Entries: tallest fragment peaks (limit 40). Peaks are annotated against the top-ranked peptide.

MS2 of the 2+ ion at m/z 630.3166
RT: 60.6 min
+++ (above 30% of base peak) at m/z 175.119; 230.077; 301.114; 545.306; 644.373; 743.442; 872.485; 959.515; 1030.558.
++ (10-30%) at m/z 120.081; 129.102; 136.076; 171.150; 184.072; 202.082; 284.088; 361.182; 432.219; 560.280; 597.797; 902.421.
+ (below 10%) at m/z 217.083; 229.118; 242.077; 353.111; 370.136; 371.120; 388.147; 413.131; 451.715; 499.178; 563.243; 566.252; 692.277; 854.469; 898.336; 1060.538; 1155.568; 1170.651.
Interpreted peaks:
y1	175.119
y3	361.182
y4	432.219
y5	545.306
y6	644.373
y7	743.442
y8	872.485
y9	959.515
y10	1030.558
b2	230.077
b3	301.114
b4	388.147
y8-H2O	854.469
b3-NH3	284.088
b4-H2O	370.136
b4-NH3	371.120
b5-H2O	499.178
a2	202.082
SE internal	217.083
EV internal	229.118
Top candidate: NDASEVVLAGER
Conf.: near certain
PTMs: none
Intensity explained: 77%
Bonds covered: 9 of 11
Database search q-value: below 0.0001
Protein: E3 ubiquitin-protein ligase UHRF1 (UHRF1, Q96T88)
Protein's organism: Homo sapiens
Order taken from the database: N1-D2, G10-E11

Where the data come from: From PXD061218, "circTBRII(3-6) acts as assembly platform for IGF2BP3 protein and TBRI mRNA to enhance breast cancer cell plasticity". Taxonomy: Homo sapiens. The study asks how a circular RNA from the TGF-β type II receptor gene, circTGFBR2(3-6), enhances TGF-β/SMAD signalling and EMT in breast cancer cells. To find its protein partners, MDA-MB-231 cell lysates were pulled down with a biotinylated probe against the circRNA back-splice junction or a LacZ control probe, and the captured proteins were identified by mass spectrometry. The deposited run is a single combined search result. Proteins were cut into peptides with trypsin. Data were collected with HCD fragmentation on Orbitrap Exploris 480.